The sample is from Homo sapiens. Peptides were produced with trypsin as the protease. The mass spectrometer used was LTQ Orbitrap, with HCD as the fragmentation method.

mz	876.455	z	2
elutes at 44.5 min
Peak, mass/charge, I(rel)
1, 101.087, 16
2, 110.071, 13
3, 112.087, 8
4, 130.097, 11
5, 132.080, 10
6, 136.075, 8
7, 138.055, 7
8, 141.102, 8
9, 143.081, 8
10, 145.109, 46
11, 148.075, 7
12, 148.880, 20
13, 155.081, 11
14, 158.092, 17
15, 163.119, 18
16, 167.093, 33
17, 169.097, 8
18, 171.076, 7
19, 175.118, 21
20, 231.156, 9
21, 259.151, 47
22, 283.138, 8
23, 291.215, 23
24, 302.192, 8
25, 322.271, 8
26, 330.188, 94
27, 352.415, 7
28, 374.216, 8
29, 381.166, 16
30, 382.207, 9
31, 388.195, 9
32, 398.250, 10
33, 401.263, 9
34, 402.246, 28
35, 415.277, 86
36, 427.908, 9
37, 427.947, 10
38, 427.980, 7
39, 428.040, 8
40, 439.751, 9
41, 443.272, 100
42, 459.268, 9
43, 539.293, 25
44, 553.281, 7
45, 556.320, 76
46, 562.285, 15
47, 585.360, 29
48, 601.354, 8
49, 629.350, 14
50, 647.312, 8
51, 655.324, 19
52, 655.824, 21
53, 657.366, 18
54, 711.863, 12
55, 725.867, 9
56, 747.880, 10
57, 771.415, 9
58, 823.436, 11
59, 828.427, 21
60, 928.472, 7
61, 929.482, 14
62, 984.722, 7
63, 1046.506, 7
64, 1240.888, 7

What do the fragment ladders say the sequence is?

With m/z 876.455 and charge 2+, the precursor has a neutral mass of 1750.895 Da.

y-ion ladder, read starting at the C-terminus, from H2O plus a proton (19.018):
y1 175.118: +156.100 = R
y3 402.246: +227.128 = maybe A + R, or L/I + N, or Q + V; order not shown
y4 459.268: +57.022 = G
y5 556.320: +97.052 = P
y6 657.366: +101.046 = T
y7 771.415: +114.049 = N
y8 828.427: +57.012 = G
y9 929.482: +101.055 = T
From the final y ion to the full peptide (MH+): 822.42 = residues not identified by this step

b-ion ladder, read starting at the N-terminus, from a single proton (1.007):
b1 259.151: +258.144 = N with the terminal +144.10
b2 330.188: +71.037 = A
b3 443.272: +113.084 = L/I
b4 629.350: +186.078 = W
b5 823.436: +194.086 = H(+57.02)

These steps get as far as (+144.10)-NALWH(+57.02)TGNTPG[227.128 Da]R, leaving the gaps open. Leu and Ile weigh the same, so both are written L.

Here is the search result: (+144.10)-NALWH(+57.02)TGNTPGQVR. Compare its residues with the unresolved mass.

227.128 Da is QV, whose residues add up to 227.127.
Whole peptide: calculated 1750.898 Da, measured 1750.895.

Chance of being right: 0.90
Peak assignments: [(110.071, "H immonium"), (112.087, "R-17 immonium"), (145.109, "intact tag"), (155.081, "internal PG"), (158.092, "y1-17"), (175.118, "y1"), (231.156, "a1"), (259.151, "b1"), (283.138, "internal PGQ"), (302.192, "a2"), (330.188, "b2"), (381.166, "internal WH(+57.02)"), (382.207, "internal PGQV"), (402.246, "y3"), (415.277, "a3"), (443.272, "b3"), (459.268, "y4"), (539.293, "y5-17"), (553.281, "y10-18^2"), (556.320, "y5"), (562.285, "y10^2"), (601.354, "a4"), (629.350, "b4"), (655.324, "y11^2"), (655.824, "y11^2+i"), (657.366, "y6"), (711.863, "y12^2"), (771.415, "y7"), (823.436, "b5"), (828.427, "y8"), (929.482, "y9")]